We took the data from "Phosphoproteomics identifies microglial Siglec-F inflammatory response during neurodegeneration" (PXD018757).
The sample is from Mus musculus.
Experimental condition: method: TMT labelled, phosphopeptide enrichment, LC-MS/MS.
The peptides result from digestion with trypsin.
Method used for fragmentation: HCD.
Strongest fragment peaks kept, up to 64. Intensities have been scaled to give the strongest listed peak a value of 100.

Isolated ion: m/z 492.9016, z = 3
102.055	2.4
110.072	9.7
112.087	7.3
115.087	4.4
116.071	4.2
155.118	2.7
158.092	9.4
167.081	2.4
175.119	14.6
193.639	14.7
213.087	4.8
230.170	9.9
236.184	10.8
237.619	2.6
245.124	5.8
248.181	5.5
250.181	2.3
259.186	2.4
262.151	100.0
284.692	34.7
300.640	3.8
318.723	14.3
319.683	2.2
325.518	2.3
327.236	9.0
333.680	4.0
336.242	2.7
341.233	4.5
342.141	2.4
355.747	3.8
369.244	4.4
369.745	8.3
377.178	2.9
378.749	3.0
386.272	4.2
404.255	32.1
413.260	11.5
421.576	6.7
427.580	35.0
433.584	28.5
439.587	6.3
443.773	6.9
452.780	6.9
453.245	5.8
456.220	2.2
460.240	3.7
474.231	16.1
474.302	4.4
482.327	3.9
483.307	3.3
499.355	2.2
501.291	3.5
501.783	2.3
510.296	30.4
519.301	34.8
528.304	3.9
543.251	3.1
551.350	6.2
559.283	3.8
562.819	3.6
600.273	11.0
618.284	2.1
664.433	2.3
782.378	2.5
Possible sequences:
1. [TMT6plex]-RLS[Phospho]LGS[Phospho]PDSR	99%
Modified residues: a TMT 6/10/11-plex tag on the N-terminus, phosphorylation on S3 and phosphorylation on S6; Molecular formula: C52[13C]4H100N17[15N]O24P2; Calculated mass: 1475.6738 Da; Precursor mass error: +6.2 ppm; Explained intensity: 47%; Backbone bonds with an ion: 7 of 9; Organism: Mus musculus; Precursor neutral mass: 1475.683 Da; Stretches of unproven order: L4-S6
Fragment assignments: 175.119 (y1) | 262.151 (y2) | 377.178 (y3) | 474.231 (y4) | 237.619 (y4²⁺) | 386.272 (b1) | 193.639 (b1²⁺) | 499.355 (b2) | 250.181 (b2²⁺) | 333.680 (b3²⁺) | 158.092 (y1-NH3) | 245.124 (y2-NH3) | 456.220 (y4-H2O) | 543.251 (y5-H3PO4) | 600.273 (y6-H3PO4) | 300.640 (y6-H3PO4²⁺) | 482.327 (b2-NH3) | 284.692 (b3-H3PO4²⁺) | 341.233 (b4-H3PO4²⁺) | 369.745 (b5-H3PO4²⁺) | 453.245 (b6-H3PO4²⁺) | 559.283 (b8-H3PO4²⁺) | 460.240 (parent-H3PO4³⁺) | 213.087 (int. PD) | 112.087 (imm(R-NH3)) | 230.170 (whole tag)